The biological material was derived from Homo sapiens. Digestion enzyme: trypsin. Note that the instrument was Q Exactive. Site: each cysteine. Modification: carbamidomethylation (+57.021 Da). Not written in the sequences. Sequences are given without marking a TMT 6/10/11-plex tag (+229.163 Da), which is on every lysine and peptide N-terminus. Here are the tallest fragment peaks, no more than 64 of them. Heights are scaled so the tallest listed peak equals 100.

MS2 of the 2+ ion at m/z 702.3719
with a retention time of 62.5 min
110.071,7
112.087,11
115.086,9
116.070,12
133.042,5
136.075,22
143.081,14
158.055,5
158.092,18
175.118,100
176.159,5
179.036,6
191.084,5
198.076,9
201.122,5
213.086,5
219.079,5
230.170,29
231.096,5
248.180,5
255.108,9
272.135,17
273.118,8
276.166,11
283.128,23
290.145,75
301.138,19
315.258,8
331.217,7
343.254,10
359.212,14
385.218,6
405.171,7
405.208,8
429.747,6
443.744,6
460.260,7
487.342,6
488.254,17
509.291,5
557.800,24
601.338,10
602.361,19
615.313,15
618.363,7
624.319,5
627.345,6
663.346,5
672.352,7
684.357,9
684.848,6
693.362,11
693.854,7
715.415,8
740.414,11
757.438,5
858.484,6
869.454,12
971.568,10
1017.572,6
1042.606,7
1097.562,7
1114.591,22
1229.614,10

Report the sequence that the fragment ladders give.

The precursor at m/z 702.3719 with charge 2+ has a neutral mass of 1402.729 Da.

We read the y series from the C-terminus, starting from water plus a proton (19.018):
y1 175.118: +156.100 = R
y2 290.145: +115.027 = D
y3 405.171: +115.026 = perhaps D
End of the y ladder to MH+: 998.57 = an unread stretch

Reading the b ions from the N-terminus, with a proton (1.007) as the start:
b1 359.212: +358.205 = E with the terminal +229.16
b2 488.254: +129.042 = E
b3 601.338: +113.084 = L/I
b4 757.438: +156.100 = R
b 1114.591: +357.153 = an unread stretch
b 1229.614: +115.023 = D
MH+ - H2O - last b ion: 156.11 = R

From b 757.438, y 405.171 and the neutral mass: 242.13 = maybe E + L/I; order not shown

So far the sequence reads EELR[242.13 Da][115.026 Da]DR, with masses in place of the unread parts. I and L are not distinguished.

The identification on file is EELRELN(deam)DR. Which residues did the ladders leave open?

EL accounts for the 242.13 gap (calc. 242.127).
N(deam) accounts for the 115.026 gap (calc. 115.027).
Its calculated mass is 1402.726 Da, and the precursor gives 1402.729.

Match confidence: 99%
Labelled peaks: y1 175.118; y2 290.145; cleaved tag 230.170; b7^2 557.800; b7 1114.591; y1-NH3 158.092; y2-H2O 272.135; b2 488.254; b8^2 615.313; b1 359.212; b5-NH3 869.454; prec-H2O^2 693.362; Imm-R-NH3 112.087; b4-NH3 740.414; b3 601.338; b8 1229.614; y2-NH3 273.118; prec-NH3^2 693.854; b7-NH3 1097.562; y3 405.171; a2 460.260; a1 331.217; b5^2 443.744; b4 757.438